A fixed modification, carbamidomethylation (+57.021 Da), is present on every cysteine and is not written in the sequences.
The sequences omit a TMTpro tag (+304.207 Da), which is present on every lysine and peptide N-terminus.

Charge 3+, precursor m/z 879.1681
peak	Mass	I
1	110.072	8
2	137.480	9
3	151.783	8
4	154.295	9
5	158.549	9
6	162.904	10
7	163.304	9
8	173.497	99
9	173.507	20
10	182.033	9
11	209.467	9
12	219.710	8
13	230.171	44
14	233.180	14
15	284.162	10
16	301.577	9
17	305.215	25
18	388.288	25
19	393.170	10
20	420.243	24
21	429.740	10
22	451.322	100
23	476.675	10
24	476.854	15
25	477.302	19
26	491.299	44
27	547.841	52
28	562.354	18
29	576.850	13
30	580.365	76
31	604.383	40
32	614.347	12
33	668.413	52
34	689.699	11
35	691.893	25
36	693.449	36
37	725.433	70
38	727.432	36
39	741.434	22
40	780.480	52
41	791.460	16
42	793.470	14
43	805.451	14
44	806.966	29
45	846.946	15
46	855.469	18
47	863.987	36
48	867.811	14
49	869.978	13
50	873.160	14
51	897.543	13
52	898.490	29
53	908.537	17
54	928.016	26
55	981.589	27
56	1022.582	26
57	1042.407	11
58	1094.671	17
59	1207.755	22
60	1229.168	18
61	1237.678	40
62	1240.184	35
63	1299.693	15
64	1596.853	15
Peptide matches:
#1 DKTAQETVQEGIFEK | 90%
Modifications: only the fixed ones | Elemental formula: C98[13C]21H194N22[15N]6O37 | Theoretical neutral mass: 2634.4686 Da | Share of listed intensity explained: 28% | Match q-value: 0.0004 | Protein: M-phase phosphoprotein 8 (Mphosph8, Q3TYA6) | Residues: 297-311 | Observed mass: 2634.482 Da | Order not fixed by the main ion series: K2-T3, A4-Q5, E6-T7
Assigned peaks:
305.215 cleaved tag
420.243 b1
451.322 y1
477.302 b3^2+
562.354 y2-H2O
576.850 b5^2+
580.365 y2
691.893 b7^2+
727.432 y3
741.434 b8^2+
805.451 b9^2+
869.978 b10^2+
873.160 p-H2O^3+
897.543 y5
898.490 b11^2+
Probable co-eluting peptide: DKEILQNYNQSLEK/3 at m/z 878.84, with y3 693.449, y4 780.480, y5 908.537, b3 981.589, y6 1022.582, b4 1094.671, b5 1207.755, y8 1299.693

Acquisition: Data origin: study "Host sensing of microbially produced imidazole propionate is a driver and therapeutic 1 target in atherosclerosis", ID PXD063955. Taxon: Mus musculus. Proteins were subjected to digestion with trypsin. Setup: Orbitrap Fusion, HCD.